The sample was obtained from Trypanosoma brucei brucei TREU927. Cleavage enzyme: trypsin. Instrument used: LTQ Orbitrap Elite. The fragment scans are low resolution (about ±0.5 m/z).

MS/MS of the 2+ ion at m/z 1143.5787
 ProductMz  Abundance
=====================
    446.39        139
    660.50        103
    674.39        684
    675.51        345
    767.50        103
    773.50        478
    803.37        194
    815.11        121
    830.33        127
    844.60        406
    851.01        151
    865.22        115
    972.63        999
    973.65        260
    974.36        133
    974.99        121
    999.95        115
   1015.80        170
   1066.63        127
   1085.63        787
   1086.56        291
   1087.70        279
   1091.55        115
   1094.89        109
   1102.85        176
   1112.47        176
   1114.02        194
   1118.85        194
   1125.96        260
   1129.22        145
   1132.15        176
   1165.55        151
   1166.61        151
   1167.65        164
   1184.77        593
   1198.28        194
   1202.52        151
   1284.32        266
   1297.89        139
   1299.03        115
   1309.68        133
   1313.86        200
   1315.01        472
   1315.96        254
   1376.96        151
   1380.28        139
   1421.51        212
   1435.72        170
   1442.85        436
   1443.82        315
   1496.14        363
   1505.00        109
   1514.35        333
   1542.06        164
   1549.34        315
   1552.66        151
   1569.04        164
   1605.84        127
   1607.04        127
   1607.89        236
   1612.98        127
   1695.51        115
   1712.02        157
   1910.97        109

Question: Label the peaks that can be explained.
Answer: {"y4": 446.39, "y6 +VE": 674.39, "y7 +V": 773.50, "y8 +A": 844.60, "y9 +Q": 972.63, "y10 +I": 1085.63, "y11 +V": 1184.77, "y12 +E": 1313.86, "y13 +E": 1442.85, "y14 +Y": 1605.84, "b14": 1612.98, "b15 +V": 1712.02, "b17-NH3": 1910.97, "y6+i": 675.51, "y10+i": 1086.56, "y13+i": 1443.82}

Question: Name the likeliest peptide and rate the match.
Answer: LYDTTSYEEVIQAVVESIAR
Conf.: 0.99

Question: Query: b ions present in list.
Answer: b14 and b15.

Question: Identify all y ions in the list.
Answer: y4, y6, y7, y8, y9, y10, y11, y12, y13 and y14.

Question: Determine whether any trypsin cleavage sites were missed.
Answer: None were missed.

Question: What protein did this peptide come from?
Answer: Uncharacterized protein (Tb07.13M20.300, Q57YB5), residues 413 to 432.